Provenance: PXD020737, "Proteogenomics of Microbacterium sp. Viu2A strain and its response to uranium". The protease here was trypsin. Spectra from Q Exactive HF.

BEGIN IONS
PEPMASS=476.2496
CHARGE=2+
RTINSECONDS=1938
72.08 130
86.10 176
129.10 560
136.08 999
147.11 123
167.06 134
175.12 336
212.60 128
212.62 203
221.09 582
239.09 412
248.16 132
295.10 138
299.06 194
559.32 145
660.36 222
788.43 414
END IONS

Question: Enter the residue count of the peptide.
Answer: 9 residues long.

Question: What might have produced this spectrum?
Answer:
1. YGATALAER	0.99

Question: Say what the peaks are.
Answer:
136.08	Y immonium
221.09	b2
788.43	y8
175.12	y1
660.36	y6
86.10	L/I immonium
559.32	y5